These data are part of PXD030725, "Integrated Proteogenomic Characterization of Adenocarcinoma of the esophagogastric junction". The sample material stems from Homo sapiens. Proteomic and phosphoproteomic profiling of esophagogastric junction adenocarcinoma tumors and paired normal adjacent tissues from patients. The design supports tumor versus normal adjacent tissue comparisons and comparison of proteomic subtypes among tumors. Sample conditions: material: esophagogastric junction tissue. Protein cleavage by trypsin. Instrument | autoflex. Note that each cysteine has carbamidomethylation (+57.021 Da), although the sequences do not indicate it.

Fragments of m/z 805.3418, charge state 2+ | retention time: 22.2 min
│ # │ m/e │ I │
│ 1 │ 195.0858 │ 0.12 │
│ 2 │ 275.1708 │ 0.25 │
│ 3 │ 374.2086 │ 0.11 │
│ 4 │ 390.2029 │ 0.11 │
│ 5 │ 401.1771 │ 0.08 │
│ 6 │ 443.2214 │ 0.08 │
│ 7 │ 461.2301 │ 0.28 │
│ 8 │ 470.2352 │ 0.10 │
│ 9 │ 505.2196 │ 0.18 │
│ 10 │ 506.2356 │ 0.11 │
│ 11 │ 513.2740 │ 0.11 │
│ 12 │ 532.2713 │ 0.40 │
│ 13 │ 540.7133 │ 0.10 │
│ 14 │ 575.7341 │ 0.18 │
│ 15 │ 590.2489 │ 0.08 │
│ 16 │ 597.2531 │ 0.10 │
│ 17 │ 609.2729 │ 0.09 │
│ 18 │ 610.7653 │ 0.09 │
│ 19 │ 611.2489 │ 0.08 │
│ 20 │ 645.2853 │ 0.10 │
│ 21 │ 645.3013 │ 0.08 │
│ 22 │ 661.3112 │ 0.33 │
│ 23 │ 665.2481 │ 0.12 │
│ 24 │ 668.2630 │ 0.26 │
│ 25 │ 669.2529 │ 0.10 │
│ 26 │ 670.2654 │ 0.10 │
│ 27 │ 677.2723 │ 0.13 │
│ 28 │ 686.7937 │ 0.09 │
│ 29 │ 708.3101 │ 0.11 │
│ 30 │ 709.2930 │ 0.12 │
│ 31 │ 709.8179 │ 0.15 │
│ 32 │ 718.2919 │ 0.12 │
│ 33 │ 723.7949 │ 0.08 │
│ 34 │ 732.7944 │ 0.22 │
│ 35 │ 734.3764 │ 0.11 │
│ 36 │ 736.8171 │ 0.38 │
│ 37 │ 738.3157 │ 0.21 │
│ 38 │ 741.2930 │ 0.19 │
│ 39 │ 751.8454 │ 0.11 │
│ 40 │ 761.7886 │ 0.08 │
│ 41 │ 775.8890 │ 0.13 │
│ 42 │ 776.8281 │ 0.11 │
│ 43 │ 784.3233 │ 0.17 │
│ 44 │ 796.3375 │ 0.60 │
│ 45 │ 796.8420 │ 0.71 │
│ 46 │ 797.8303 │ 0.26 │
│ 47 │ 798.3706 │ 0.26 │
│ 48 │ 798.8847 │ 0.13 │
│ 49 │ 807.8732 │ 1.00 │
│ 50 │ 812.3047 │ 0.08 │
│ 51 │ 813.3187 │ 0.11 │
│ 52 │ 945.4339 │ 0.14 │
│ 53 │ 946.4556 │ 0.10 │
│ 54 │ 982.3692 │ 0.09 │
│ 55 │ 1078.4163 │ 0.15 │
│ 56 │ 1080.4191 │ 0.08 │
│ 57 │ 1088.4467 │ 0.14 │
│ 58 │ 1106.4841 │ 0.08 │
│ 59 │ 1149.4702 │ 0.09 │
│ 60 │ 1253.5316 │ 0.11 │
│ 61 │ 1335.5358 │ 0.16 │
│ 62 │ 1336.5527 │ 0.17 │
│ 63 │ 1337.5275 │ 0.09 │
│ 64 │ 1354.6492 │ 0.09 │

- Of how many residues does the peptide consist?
  The peptide has 13 residues.

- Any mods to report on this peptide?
  No, there is none to report.

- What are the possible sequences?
  HGYFCFHEAADQK
Est. probability: 0.99
Next best: n/a

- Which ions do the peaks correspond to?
  * 195.0858 = b2
* 275.1708 = y2
* 390.2029 = y3
* 443.2214 = y4-18
* 461.2301 = y4
* 505.2196 = b4
* 532.2713 = y5
* 661.3112 = y6
* 665.2481 = b5
* 668.2630 = b11^2+
* 708.3101 = y11^2+
* 736.8171 = y12^2+
* 784.3233 = a6
* 796.3375 = parent-18^2+
* 796.8420 = parent-17^2+
* 798.3706 = y7
* 812.3047 = b6
* 945.4339 = y8
* 1078.4163 = b8
* 1088.4467 = y9-17
* 1149.4702 = b9
* 1335.5358 = b11

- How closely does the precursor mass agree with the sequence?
  Since the calculated m/z is 805.3463, the error works out to -5.5 ppm.

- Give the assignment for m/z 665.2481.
  Identity of m/z 665.2481: b5 - the first 5 residues (HGYFC), charge 1+.

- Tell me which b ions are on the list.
  b2, b4, b5, b6, b8, b9 and b11.

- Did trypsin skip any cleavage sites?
  No missed sites.